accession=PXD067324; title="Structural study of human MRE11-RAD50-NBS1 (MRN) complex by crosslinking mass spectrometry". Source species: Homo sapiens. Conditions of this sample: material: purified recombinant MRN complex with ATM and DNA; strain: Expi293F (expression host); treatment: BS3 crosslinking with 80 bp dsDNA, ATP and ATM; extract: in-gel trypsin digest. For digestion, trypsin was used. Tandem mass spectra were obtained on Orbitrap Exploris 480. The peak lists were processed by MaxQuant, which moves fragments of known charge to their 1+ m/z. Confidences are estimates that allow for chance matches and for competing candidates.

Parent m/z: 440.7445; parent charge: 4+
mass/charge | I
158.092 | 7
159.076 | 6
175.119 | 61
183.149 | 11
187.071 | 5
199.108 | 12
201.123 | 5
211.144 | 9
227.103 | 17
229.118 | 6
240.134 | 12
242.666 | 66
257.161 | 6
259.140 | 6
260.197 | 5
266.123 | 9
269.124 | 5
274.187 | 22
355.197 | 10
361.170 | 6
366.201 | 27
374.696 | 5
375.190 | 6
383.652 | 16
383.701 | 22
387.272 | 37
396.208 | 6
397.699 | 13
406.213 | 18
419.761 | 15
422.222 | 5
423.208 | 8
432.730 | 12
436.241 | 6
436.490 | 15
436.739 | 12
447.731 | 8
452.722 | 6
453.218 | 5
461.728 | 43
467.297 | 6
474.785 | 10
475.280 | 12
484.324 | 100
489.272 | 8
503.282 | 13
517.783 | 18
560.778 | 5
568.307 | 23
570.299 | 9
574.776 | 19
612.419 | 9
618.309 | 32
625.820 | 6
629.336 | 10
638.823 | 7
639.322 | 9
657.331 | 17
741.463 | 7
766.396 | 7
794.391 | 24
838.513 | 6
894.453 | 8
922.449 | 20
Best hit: ERLGNSHQPEKPLVR
Match probability: 99%
Modified residues: none
Explained intensity: 70%
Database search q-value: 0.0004
Measured neutral mass: 1758.949 Da
Assignments: y4 484.32; y4 2+ 242.67; y1 175.12; b8 2+ 461.73; y3 387.27; b7 794.39; y2 274.19; b8 922.45; b10 2+ 574.78; b6 657.33; internal-PE 227.10; y7 2+ 419.76; precursor-NH3 4+ 436.49; b7 2+ 397.70; precursor-NH3 4+ isotope 436.74; y8-NH3 2+ 475.28; internal-PE-CO 199.11; internal-PL-CO 183.15; internal-PEK 355.20; a6 629.34; y8-H2O 2+ 474.79; b5 570.30; y5 612.42; b6-H2O 639.32; internal-PL 211.14; internal-HQ 266.12; a8 894.45; y1-NH3 158.09; y6 741.46; a7 766.40; b11 2+ 638.82; y4-NH3 467.30; precursor-H2O 4+ 436.24; b8-H2O 2+ 452.72; y2-NH3 257.16; y7 838.51; b8-NH3 2+ 453.22; b2-NH3 269.12